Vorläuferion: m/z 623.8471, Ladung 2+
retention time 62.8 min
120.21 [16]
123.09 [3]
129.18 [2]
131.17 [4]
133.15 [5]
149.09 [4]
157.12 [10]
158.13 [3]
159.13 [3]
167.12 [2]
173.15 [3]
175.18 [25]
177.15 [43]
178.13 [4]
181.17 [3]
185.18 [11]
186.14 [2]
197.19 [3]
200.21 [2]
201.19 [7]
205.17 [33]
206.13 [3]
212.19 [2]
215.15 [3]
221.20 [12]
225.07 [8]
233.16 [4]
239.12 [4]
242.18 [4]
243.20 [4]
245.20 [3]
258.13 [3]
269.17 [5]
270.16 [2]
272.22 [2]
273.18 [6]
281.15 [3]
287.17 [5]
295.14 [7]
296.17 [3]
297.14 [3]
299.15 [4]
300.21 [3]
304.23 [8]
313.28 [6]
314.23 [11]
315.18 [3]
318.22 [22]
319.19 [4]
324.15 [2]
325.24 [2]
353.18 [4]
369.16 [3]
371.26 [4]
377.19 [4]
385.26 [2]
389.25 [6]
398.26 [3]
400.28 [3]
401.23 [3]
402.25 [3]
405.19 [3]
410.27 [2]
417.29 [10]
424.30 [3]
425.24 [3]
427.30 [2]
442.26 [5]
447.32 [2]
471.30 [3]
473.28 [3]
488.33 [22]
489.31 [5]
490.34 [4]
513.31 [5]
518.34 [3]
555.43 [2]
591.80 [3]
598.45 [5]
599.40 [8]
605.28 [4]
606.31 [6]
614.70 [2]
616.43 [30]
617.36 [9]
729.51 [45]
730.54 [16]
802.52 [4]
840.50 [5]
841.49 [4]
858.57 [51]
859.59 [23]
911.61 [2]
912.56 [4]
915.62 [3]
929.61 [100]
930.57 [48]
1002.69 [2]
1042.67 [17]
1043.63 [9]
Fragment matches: 929.61 [y8], 858.57 [y7], 930.57 [y8 M+1], 729.51 [y6], 177.15 [a2], 205.17 [b2], 616.43 [y5], 175.18 [y1], 859.59 [y7 M+1], 488.33 [y4], 318.22 [b3], 1042.67 [y9], 730.54 [y6 M+1], 120.21 [imm(F)], 417.29 [y3], 157.12 [y1-H2O], 1043.63 [y9 M+1], 617.36 [y5 M+1], 304.23 [y2], 599.40 [y5-NH3], 389.25 [b4], 489.31 [y4 M+1], 287.17 [y2-NH3], 840.50 [y7-H2O], 598.45 [y5-H2O], 371.26 [b4-H2O], 912.56 [y8-NH3], 400.28 [y3-NH3], 518.34 [b5], 471.30 [y4-NH3], 911.61 [y8-H2O]
Proposed sequence: GFIAELQALER (prob. 99%)
Mods: none; Elemental formula: C56H91N15O17; Theoretical neutral mass: 1245.6717 Da; Cleavages seen: 9 of 10; From protein: Paraflagellar rod component, putative (Tb11.01.5100, Q382I7); Residues: 249-259; Species: Trypanosoma brucei

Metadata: Sample origin: Trypanosoma brucei. The digesting enzyme was trypsin. Acquisition details: instrument Orbitrap Fusion Lumos, fragmentation HCD. The fragment scans are low resolution (about ±0.5 m/z).